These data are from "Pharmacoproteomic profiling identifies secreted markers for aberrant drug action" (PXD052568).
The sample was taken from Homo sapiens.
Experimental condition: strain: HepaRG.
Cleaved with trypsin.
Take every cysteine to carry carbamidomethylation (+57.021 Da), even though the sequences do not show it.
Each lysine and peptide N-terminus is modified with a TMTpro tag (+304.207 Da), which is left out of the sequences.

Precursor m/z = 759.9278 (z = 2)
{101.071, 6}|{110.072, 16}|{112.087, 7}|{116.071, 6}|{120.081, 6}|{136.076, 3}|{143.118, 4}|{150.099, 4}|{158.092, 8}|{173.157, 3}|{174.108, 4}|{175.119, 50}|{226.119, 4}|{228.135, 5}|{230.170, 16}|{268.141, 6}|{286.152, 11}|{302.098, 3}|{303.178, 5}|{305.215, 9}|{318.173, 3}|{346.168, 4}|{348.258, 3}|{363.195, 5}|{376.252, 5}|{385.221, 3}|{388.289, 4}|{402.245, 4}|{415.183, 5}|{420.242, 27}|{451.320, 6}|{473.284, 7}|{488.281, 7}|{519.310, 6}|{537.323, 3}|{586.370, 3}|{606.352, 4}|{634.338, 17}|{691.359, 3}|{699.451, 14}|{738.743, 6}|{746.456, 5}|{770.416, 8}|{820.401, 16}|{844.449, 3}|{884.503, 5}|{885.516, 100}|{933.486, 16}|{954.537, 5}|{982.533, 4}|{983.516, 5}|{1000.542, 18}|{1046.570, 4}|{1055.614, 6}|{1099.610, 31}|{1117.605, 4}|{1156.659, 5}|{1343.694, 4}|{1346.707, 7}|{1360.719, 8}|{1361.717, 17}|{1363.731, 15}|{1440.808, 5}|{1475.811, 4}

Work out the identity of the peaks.
immonium Q: 101.071
immonium R-NH3: 112.087
y1-NH3+: 158.092
y1+: 175.119
int VQ: 228.135
y2-NH3+: 286.152
int N(+0.98)GE: 302.098
y2+: 303.178
cleaved tag: 305.215
y3-NH3+: 385.221
y3+: 402.245
int N(+0.98)GEL: 415.183
b1+: 420.242
y4+: 473.284
b2+: 519.310
y5+: 586.370
b3+: 634.338
b4+: 691.359
y6+: 699.451
b5+: 820.401
y8+: 885.516
b6+: 933.486
y9-H2O+: 982.533
y9-NH3+: 983.516
y9+: 1000.542
b7+: 1046.570
y10+: 1099.610
b8+: 1117.605

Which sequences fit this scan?
#1 DVN(+0.98)GELIAVQR (confidence 99%)

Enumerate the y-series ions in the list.
y1, y2, y3, y4, y5, y6, y8, y9 and y10.

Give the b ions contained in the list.
b1, b2, b3, b4, b5, b6, b7 and b8.

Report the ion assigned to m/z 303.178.
The ion y2+ gives the peak at m/z 303.178; it corresponds to the last 2 residues (QR), charge 1+.

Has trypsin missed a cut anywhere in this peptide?
No.